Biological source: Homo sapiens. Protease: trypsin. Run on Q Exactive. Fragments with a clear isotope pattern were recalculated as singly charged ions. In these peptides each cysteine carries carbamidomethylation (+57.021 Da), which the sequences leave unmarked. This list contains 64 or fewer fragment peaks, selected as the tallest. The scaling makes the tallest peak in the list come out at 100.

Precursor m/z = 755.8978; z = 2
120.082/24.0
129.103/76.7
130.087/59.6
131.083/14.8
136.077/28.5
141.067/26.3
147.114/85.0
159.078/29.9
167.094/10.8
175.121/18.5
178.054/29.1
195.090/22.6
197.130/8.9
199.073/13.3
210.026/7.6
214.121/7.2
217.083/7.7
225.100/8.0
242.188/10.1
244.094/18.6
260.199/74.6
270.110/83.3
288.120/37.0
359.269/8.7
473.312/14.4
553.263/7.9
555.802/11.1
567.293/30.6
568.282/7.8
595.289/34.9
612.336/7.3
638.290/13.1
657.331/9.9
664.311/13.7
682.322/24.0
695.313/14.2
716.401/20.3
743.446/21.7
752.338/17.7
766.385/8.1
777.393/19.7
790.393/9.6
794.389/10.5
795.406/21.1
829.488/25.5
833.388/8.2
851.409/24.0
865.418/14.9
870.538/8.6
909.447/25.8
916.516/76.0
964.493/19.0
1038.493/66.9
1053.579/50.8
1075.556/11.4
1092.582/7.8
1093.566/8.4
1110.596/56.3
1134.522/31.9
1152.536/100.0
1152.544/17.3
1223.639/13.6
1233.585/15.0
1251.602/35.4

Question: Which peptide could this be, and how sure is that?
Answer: ASELGHSLNENVLK (confidence 99%)

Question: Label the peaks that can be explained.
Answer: {"147.114": "y1", "260.199": "y2", "359.269": "y3", "473.312": "y4", "716.401": "y6", "829.488": "y7", "916.516": "y8", "1053.579": "y9", "1110.596": "y10", "555.802": "y10²⁺", "159.078": "b2", "288.120": "b3", "595.289": "b6", "682.322": "b7", "795.406": "b8", "909.447": "b9", "1038.493": "b10", "1152.536": "b11", "1251.602": "b12", "129.103": "y1-H2O", "130.087": "y1-NH3", "242.188": "y2-H2O", "1092.582": "y10-H2O", "1093.566": "y10-NH3", "141.067": "b2-H2O", "270.110": "b3-H2O", "664.311": "b7-H2O", "777.393": "b8-H2O", "1134.522": "b11-H2O", "1233.585": "b12-H2O", "131.083": "a2", "567.293": "a6", "167.094": "int. GH-CO", "195.090": "int. GH", "199.073": "int. SE-H2O", "214.121": "int. NV", "217.083": "int. SE", "225.100": "int. HS", "244.094": "int. NE"}

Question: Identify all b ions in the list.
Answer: b2, b3, b6, b7, b8, b9, b10, b11 and b12.

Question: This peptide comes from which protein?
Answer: ADP-ribosylation factor GTPase-activating protein 1 (ARFGAP1, Q8N6T3), residues 240 to 253.